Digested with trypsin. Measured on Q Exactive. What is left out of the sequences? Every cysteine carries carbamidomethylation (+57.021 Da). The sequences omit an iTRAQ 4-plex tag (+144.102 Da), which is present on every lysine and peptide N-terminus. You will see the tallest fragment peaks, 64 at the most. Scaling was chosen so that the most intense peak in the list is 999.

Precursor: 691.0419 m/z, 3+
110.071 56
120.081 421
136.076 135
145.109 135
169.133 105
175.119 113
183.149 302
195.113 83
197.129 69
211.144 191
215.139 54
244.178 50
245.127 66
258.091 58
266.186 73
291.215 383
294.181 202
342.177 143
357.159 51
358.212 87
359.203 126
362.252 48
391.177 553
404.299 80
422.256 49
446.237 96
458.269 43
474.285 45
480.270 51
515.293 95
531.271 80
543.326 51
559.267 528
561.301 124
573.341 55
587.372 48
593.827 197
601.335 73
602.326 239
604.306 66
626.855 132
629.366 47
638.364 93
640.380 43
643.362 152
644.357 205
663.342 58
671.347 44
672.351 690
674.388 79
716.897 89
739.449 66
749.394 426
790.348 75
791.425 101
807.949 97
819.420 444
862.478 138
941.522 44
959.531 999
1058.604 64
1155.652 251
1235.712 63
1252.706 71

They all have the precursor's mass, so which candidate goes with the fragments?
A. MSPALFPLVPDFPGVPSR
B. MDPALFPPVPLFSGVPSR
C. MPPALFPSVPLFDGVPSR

Answer B: MDPALFPPVPLFSGVPSR. Matching the b and y ions to the spectrum gives 7 for A, 17 for B and 4 for C.

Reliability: 99%
Peak assignments: [(175.119, "y1"), (359.203, "y3"), (458.269, "y4"), (515.293, "y5"), (602.326, "y6"), (749.394, "y7"), (862.478, "y8"), (959.531, "y9"), (480.270, "y9++"), (1058.604, "y10"), (1155.652, "y11"), (1252.706, "y12"), (626.855, "y12++"), (391.177, "b2"), (559.267, "b4"), (672.351, "b5"), (819.420, "b6"), (245.127, "y2-NH3"), (342.177, "y3-NH3"), (941.522, "y9-H2O"), (531.271, "a4"), (644.357, "a5"), (791.425, "a6"), (169.133, "int(PV-CO)"), (183.149, "int(PL-CO)"), (195.113, "int(PP)"), (197.129, "int(PV)"), (211.144, "int(PL)"), (294.181, "int(PPV)"), (358.212, "int(LFP)"), (601.335, "int(PLFSGV)"), (120.081, "imm(F)"), (145.109, "intact tag")]